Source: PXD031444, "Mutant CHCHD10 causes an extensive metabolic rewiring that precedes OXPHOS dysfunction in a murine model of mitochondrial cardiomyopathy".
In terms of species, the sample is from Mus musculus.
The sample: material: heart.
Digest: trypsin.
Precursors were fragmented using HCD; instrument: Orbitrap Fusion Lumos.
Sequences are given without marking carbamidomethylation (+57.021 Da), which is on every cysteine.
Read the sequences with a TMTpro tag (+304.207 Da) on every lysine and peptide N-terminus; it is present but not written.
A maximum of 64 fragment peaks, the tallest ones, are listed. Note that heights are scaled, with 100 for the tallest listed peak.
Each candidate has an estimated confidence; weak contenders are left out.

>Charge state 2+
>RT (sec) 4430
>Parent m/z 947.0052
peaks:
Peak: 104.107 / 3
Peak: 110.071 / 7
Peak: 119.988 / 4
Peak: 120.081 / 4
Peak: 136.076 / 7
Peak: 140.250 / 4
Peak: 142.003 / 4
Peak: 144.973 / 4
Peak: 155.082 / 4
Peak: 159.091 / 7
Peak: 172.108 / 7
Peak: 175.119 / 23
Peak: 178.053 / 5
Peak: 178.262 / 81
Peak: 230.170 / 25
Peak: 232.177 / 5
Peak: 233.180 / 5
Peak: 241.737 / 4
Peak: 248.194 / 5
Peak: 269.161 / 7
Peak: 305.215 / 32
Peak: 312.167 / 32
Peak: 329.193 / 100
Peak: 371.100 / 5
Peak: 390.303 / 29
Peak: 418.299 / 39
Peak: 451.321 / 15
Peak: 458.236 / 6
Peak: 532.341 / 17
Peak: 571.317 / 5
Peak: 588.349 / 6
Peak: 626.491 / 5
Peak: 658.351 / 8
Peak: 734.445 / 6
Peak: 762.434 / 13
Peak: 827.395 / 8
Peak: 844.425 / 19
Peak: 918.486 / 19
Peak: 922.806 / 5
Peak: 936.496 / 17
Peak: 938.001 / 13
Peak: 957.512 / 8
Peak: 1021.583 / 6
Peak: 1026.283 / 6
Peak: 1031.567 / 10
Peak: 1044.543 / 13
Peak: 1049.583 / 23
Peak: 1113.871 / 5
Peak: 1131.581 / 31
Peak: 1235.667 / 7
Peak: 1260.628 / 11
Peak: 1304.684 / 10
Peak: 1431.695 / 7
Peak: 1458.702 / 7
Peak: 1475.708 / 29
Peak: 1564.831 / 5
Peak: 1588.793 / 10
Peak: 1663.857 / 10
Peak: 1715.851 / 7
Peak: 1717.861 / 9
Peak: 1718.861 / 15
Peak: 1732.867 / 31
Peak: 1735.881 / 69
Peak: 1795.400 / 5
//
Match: INTESSLWSLEPGR (firm)
Modified residues: only the fixed ones
Calculated monoisotopic mass: 1891.9964 Da
Precursor error: -0.3 ppm
Explained intensity: 60%
Protein: NudC domain-containing protein 3 (Nudcd3, Q8R1N4)
Organism: Mus musculus
Observed mass: 1891.996 Da
Order not fixed by the main ion series: P12-G13
Matched peaks: 155.08 is internal-PG; 159.09 is W immonium; 175.12 is y1; 305.22 is whole tag; 312.17 is y3-NH3; 329.19 is y3; 390.30 is a1; 418.30 is b1; 458.24 is y4; 532.34 is b2; 571.32 is y5; 658.35 is y6; 762.43 is b4; 827.40 is y7-NH3; 844.43 is y7; 918.49 is b6-H2O; 936.50 is b6; 938.00 is p-H2O 2+; 957.51 is y8; 1021.58 is a7; 1031.57 is b7-H2O; 1044.54 is y9; 1049.58 is b7; 1131.58 is y10; 1235.67 is b8; 1260.63 is y11; 1304.68 is b9-H2O; 1458.70 is y13-NH3; 1475.71 is y13; 1564.83 is b11; 1718.86 is b13